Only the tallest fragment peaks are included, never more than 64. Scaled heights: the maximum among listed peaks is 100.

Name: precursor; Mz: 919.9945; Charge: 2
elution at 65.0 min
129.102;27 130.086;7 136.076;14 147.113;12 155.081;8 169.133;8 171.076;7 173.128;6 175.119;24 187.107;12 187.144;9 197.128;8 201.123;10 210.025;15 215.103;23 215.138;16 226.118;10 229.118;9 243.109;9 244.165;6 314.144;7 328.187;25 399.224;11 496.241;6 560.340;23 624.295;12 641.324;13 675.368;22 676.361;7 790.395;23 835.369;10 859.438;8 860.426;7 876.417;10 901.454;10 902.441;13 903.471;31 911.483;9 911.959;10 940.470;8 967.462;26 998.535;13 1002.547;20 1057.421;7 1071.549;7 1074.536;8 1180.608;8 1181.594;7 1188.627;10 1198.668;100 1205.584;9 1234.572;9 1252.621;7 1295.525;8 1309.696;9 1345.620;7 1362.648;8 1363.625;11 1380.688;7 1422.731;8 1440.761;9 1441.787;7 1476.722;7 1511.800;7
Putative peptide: DVIANQPVVIDN(deam)GSGVIK - 0.99
PTMs: deamidation on N12
Theoretical neutral mass: 1837.9785 Da
Share of listed intensity explained: 56%
Bonds covered: 10 of 17
Protein: Alpha-centractin (ACTR1A, P61163)
Organism: Homo sapiens
Measured neutral mass: 1837.974 Da
Order taken from the database: D1-V2, N5-Q6, P7-V8, G13-I17
Ion assignments:
129.102;27 [y1-H2O] 130.086;7 [y1-NH3] 136.076;14 [?] 147.113;12 [y1] 155.081;8 [?] 169.133;8 [int. PV-CO] 171.076;7 [?] 173.128;6 [?] 175.119;24 [?] 187.107;12 [a2] 187.144;9 [?] 197.128;8 [int. PV] 201.123;10 [int. ID-CO] 210.025;15 [?] 215.103;23 [b2] 215.138;16 [?] 226.118;10 [int. QP] 229.118;9 [int. ID] 243.109;9 [int. NQ] 244.165;6 [?] 314.144;7 [int. ANQ] 328.187;25 [b3] 399.224;11 [b4] 496.241;6 [b5-NH3] 560.340;23 [y6] 624.295;12 [b6-NH3] 641.324;13 [b6] 675.368;22 [y7] 676.361;7 [?] 790.395;23 [y8] 835.369;10 [?] 859.438;8 [?] 860.426;7 [?] 876.417;10 [?] 901.454;10 [?] 902.441;13 [?] 903.471;31 [y9] 911.483;9 [precursor-NH3^2] 911.959;10 [?] 940.470;8 [?] 967.462;26 [?] 998.535;13 [?] 1002.547;20 [y10] 1057.421;7 [?] 1071.549;7 [?] 1074.536;8 [?] 1180.608;8 [?] 1181.594;7 [?] 1188.627;10 [?] 1198.668;100 [y12] 1205.584;9 [?] 1234.572;9 [?] 1252.621;7 [?] 1295.525;8 [?] 1309.696;9 [y13-NH3] 1345.620;7 [?] 1362.648;8 [?] 1363.625;11 [?] 1380.688;7 [?] 1422.731;8 [?] 1440.761;9 [y14] 1441.787;7 [?] 1476.722;7 [?] 1511.800;7 [y15]

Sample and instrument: Sample from Homo sapiens. Recorded for this sample: material: lung tissue; clinical group: lung adenocarcinoma tumor; method: nanoLC-MS/MS, Q Exactive Plus, data-dependent, label-free. Acquired with HCD fragmentation.